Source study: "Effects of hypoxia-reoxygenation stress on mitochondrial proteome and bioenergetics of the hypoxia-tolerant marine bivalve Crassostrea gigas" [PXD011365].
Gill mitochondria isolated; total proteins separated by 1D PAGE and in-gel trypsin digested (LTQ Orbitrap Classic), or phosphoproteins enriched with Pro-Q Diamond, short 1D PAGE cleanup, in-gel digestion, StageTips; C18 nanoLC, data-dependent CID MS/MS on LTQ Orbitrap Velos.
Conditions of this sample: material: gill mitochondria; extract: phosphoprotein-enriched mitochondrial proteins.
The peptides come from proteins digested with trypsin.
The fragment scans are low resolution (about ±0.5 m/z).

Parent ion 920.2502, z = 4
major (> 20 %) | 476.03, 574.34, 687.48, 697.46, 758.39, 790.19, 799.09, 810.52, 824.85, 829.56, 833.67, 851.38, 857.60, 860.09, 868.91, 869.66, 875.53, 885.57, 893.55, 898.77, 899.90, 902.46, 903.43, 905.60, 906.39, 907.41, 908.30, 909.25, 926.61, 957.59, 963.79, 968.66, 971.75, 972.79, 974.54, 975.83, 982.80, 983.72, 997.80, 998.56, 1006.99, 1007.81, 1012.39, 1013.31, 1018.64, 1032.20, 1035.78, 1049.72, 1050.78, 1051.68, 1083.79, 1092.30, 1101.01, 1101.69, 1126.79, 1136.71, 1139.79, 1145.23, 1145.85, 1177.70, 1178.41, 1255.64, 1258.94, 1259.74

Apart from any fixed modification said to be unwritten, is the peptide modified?
No.

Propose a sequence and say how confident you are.
ALIKNPSILVLDEATSALDAESEQIVQAALDNVVK 0.99

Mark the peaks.
476.03 b9²⁺, 574.34 y5, 687.48 y6, 758.39 y7, 790.19 b15²⁺, 829.56 y8, 833.67 b16²⁺, 857.60 y16²⁺, 868.91 b17²⁺, 957.59 y9, 971.75 y18²⁺, 1006.99 y19²⁺, 1018.64 b20²⁺, 1049.72 b10, 1050.78 y20²⁺, 1092.30 y21-H2O²⁺, 1101.01 y21²⁺, 1126.79 b22²⁺, 1136.71 y22²⁺, 1255.64 b24²⁺, 1258.94 y24²⁺